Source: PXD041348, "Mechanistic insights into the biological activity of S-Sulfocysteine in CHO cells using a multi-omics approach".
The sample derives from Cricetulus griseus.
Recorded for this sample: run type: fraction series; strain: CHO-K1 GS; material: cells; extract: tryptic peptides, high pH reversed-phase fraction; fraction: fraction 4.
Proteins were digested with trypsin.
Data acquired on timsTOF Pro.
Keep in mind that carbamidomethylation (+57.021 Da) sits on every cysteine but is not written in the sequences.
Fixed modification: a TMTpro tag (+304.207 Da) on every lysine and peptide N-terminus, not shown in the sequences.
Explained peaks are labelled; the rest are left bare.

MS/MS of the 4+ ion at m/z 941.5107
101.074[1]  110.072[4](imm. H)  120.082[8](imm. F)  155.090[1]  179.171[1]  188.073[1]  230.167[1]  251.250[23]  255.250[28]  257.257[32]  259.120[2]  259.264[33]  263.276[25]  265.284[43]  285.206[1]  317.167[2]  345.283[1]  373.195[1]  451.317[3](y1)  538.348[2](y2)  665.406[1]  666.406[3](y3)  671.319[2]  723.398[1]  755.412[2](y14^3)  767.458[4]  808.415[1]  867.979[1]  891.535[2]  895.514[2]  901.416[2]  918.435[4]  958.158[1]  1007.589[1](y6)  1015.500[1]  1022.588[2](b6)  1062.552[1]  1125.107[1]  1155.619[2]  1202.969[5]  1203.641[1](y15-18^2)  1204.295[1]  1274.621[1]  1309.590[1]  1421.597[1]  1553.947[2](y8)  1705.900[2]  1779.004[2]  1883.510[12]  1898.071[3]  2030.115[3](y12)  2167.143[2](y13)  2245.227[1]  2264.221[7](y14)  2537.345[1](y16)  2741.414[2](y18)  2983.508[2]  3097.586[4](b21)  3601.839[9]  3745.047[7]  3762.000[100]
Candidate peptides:
* FIQESIFGICPHMTEDNKDLIQSK 90%
Chemical formula: C149[13C]21H271N35[15N]6O49S2; Calculated mass: 3761.9942 Da; Backbone bonds with an ion: 10 of 23; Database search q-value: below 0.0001; Order taken from the database: F1-I6, F7-G8, I9-C10, M13-D16, N17-K18, D19-I21